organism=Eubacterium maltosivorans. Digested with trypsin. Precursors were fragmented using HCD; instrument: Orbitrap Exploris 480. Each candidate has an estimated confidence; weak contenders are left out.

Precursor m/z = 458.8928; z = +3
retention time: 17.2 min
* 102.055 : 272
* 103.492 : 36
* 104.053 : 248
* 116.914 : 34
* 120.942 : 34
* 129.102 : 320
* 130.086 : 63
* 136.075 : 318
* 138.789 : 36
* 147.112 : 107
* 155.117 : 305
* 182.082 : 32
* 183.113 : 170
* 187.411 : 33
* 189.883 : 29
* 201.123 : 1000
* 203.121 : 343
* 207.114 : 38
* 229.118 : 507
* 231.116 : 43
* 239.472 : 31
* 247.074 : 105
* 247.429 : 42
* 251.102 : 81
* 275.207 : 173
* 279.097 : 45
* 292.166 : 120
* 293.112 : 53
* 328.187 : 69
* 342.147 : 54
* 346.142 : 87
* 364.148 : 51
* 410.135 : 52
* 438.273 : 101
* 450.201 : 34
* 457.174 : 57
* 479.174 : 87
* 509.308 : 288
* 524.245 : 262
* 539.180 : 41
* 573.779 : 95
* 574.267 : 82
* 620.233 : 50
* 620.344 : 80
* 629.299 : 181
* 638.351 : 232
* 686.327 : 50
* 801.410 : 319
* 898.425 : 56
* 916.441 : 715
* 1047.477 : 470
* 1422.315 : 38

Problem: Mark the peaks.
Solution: 102.055: imm(E), 104.053: imm(M), 129.102: y1-H2O, 130.086: y1-NH3, 136.075: imm(Y), 147.112: y1, 201.123: a2, 203.121: VM-CO internal, 229.118: b2, 231.116: VM internal, 247.074: MD internal, 251.102: DY-CO internal, 275.207: y2, 279.097: DY internal, 292.166: YK internal, 293.112: YE internal, 328.187: b3, 346.142: VMD internal, 364.148: YEA internal, 410.135: MDY internal, 438.273: y3, 479.174: DYEA internal, 509.308: y4, 524.245: y8++, 539.180: MDYE internal, 573.779: y9++, 620.344: y5-H2O, 629.299: y10-H2O++, 638.351: y5, 801.410: y6, 898.425: y7-H2O, 916.441: y7, 1047.477: y8

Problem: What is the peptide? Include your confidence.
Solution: {"VEVMDYEAYKK": "confident, 99%"}

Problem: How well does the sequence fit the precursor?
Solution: The theoretical value, m/z 458.8918, yields a relative error of +2.1 ppm.

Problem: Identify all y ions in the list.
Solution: y1, y2, y3, y4, y5, y6, y7, y8 and y9.

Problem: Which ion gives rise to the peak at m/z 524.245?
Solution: m/z 524.245 = y8++; the last 8 residues (MDYEAYKK), charge 2+.

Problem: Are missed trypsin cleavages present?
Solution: Missed cleavage count: 1; located after K10.